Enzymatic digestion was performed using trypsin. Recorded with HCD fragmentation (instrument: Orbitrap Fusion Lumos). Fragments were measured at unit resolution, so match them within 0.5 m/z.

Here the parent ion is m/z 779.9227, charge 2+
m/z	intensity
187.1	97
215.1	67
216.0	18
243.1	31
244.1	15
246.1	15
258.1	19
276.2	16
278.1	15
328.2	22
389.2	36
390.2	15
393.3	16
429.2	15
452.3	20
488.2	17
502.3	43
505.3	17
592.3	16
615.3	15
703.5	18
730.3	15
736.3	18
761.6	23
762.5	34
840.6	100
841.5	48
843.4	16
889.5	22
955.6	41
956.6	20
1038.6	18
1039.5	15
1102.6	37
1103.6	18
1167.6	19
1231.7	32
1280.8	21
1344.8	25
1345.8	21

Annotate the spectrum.
276.2 (y2 +EK), 389.2 (y3 +L), 502.3 (y4 +I), 615.3 (y5 +I), 840.6 (y7 +PQ), 955.6 (y8 +D), 1102.6 (y9 +M[Oxidation]), 1231.7 (y10 +E), 1344.8 (y11 +L), 215.1 (b2 +TI), 328.2 (b3 +L), 258.1 (y2-H2O), 187.1 (a2), 429.2 (a4), 841.5 (y7 M+1), 956.6 (y8 M+1), 1103.6 (y9 M+1), 1345.8 (y11 M+1)

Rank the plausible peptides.
TILEM[Oxidation]DPQIILEK
Confidence: 0.99
Also possible: none